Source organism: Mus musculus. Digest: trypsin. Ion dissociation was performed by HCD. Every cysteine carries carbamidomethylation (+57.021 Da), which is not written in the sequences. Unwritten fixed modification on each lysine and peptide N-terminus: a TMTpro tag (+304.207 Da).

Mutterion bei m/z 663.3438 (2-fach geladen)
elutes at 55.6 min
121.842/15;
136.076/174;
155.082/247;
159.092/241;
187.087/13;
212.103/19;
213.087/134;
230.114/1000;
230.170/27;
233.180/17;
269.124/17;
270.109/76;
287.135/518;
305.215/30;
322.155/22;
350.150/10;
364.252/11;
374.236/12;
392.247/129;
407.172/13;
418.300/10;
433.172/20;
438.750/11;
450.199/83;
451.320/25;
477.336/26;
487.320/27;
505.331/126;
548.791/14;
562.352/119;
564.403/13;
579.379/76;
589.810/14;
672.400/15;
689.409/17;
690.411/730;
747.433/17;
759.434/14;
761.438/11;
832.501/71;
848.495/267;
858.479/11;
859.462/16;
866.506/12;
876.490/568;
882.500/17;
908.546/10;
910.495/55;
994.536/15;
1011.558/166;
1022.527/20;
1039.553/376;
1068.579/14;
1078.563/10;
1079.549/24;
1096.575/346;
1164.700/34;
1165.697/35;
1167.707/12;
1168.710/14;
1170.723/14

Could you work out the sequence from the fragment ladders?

The precursor, m/z 663.3438 with charge state 2+, has neutral mass 1324.673 Da.

y series (read from the C-terminus; start 19.018, water plus a proton):
y2 230.114: +211.096 = possibly N + P (order not shown)
y3 287.135: +57.021 = G
y4 450.199: +163.064 = Y
Final y -> MH+: 875.48 = a stretch that the mass alone does not identify

b ions in order from the N-terminus, measured from a proton (1.007):
b1 392.247: +391.240 = S with the terminal +304.21
b2 505.331: +113.084 = L/I
b3 562.352: +57.021 = G
b4 690.411: +128.059 = Q
b5 876.490: +186.079 = W
b6 1039.553: +163.063 = Y
b7 1096.575: +57.022 = G
Remaining mass between the last b ion and MH+ - H2O: 211.09 = possibly N + P (order not shown)

Sequence with mass gaps: SLGQWYG<211.096>. L is written for L/I.

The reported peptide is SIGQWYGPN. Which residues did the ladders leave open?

- PN: calculated 211.096, observed 211.096
Whole peptide: calculated 1324.674 Da, measured 1324.673.

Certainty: very strong
Fragment matches: {"230.114": "y2", "690.411": "b4", "876.490": "b5", "287.135": "y3", "1039.553": "b6", "1096.575": "b7", "848.495": "a5", "155.082": "int(GP)", "159.092": "immonium W", "136.076": "immonium Y", "1011.558": "a6", "213.087": "y2-NH3", "392.247": "b1", "505.331": "b2", "562.352": "b3", "450.199": "y4", "270.109": "y3-NH3", "305.215": "tag ion", "487.320": "b2-H2O", "477.336": "a2", "1079.549": "b7-NH3", "322.155": "int(WY-CO)", "1022.527": "b6-NH3", "433.172": "y4-NH3", "212.103": "y2-H2O", "269.124": "y3-H2O", "859.462": "b5-NH3", "672.400": "b4-H2O", "1068.579": "a7", "407.172": "int(WYG)", "858.479": "b5-H2O", "364.252": "a1", "350.150": "int(WY)", "1078.563": "b7-H2O"}